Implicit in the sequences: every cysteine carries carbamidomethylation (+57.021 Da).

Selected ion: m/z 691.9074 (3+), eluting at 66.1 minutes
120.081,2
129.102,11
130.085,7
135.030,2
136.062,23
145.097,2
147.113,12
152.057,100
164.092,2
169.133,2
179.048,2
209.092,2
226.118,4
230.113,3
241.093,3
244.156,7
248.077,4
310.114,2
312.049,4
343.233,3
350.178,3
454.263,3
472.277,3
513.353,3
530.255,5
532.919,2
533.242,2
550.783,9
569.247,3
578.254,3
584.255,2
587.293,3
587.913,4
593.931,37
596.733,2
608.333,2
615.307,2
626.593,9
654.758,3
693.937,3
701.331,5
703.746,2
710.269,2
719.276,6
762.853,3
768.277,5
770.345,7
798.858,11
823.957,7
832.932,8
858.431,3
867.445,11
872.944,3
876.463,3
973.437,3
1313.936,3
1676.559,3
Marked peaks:
m/z 147.11: y1+
m/z 343.23: y3+
m/z 472.28: y4+
m/z 587.29: y5+
m/z 550.78: y9++
m/z 615.31: y10++
m/z 701.33: y12++
m/z 129.10: y1-H2O+
m/z 130.09: y1-NH3+
m/z 454.26: y4-H2O+
m/z 241.09: b4-H3PO4+
Best hit: GS[+79.9663]GGS[+79.9663]S[+79.9663]GDELREDDEPVK (85%)
Formula: C72H119N22O43P3 | Bonds covered: 7 of 17 | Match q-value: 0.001 | Organism: Homo sapiens | Neutral mass: 2072.700 Da | Residues whose order the peaks leave open: G1-S6, G7-D8, L10-D13, P16-V17

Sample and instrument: Sample organism: Homo sapiens. The study asks how bone marrow adipocytes change the signalling of acute lymphoblastic leukaemia cells. Nalm-6 cells were co-cultured with 3T3-L1 adipocytes or pre-adipocytes for 24 or 72 h, then profiled by label-free phosphoproteomics. There were two biological replicates per condition, each injected twice. Experimental condition: strain: Nalm-6; material: leukaemia cells isolated from co-culture; health: acute lymphoblastic leukaemia; medium: RPMI 1640 with 10% FBS; extract: phosphopeptides (TiO2 enrichment). Digest: trypsin. Acquired on Q Exactive.